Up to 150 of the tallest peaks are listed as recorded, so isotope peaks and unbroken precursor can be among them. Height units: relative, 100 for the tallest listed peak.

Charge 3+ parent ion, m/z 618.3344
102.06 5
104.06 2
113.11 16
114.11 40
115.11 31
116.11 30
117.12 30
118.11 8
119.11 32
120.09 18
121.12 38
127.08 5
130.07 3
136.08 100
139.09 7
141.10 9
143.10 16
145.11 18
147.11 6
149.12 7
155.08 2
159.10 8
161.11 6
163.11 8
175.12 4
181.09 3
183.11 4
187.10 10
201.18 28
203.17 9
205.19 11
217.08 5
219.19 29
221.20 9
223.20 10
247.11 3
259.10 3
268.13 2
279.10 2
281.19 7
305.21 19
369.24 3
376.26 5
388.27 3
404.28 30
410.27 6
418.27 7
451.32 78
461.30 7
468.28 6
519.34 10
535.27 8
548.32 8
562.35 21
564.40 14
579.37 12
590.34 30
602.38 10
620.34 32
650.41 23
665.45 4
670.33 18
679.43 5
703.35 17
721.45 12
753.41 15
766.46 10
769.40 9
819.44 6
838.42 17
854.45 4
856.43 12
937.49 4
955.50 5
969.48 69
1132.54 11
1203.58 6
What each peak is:
  451.32 y1
  579.37 y2
  650.41 y3
  721.45 y4
  404.28 b1
  461.30 b2
  590.34 b3
  753.41 b4
  854.45 b5
  969.48 b6
  1132.54 b7
  1203.58 b8
  562.35 a3
  279.10 int(DY)
  113.11 tag reporter
  114.11 tag reporter
  115.11 tag reporter
  116.11 tag reporter
  117.12 tag reporter
  118.11 tag reporter
  119.11 tag reporter
Interpretation: [iTRAQ8plex]-VGEYTDYAAQK[iTRAQ8plex] (prob. 99%)
Modifications: an iTRAQ 8-plex tag on the N-terminus and an iTRAQ 8-plex tag on K11
Formula: C69[13C]14H129N19[15N]2O26
Theoretical neutral mass: 1851.9828 Da
Bond coverage: 10 of 10
Measured neutral mass: 1851.981 Da
Residues the ladder does not order: none

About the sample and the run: The study's record names Lupinus albus and Lupinus mutabilis. The sample: material: embryonic axes; time: 96 h in vitro culture; medium: Heller medium. Enzyme: trypsin. Mass spectrometer used: Q Exactive.